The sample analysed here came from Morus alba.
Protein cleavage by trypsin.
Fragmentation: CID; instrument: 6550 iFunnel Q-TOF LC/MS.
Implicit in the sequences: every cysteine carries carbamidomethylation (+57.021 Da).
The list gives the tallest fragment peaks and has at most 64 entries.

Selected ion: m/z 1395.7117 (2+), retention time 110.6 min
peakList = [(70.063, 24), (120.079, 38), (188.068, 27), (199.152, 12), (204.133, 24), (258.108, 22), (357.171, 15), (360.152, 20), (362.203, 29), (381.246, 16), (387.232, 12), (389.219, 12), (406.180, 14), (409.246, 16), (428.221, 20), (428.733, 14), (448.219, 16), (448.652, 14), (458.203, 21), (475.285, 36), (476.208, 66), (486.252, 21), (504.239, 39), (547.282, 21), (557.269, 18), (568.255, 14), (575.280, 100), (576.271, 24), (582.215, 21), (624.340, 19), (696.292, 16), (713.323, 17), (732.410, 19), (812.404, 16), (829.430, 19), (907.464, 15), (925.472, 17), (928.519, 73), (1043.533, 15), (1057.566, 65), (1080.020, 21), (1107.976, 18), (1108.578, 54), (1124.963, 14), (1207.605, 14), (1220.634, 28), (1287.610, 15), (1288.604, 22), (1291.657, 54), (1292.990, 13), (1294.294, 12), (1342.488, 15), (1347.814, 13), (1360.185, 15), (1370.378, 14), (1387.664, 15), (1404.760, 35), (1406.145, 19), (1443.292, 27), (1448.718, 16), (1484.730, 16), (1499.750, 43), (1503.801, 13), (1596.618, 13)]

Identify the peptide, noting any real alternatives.
AFADAVPSWDNIVIAYEPVWAIGTGK (very high, 99%)

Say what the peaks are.
204.13,y2
362.20,y4
475.29,y5
732.41,y7
928.52,y9
1057.57,y10
1220.63,y11
1291.66,y12
1404.76,y13
1503.80,y14
1108.58,y20(2+)
1360.19,y25(2+)
476.21,b5
575.28,b6
1287.61,b12
1499.75,b14
458.20,b5-18
557.27,b6-18
448.22,a5
547.28,a6
258.11,ADA internal
713.32,PSWDNI internal
70.06,imm(P)
120.08,imm(F)
1288.60,b12 isotope

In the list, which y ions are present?
y2, y4, y5, y7, y9, y10, y11, y12, y13, y14, y20 and y25.

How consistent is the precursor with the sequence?
We calculate m/z 1395.7105, so the error is +0.9 ppm.

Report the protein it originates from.
Triosephosphate isomerase (L484_024951, W9R6S4, Morus notabilis), residues 218 to 243.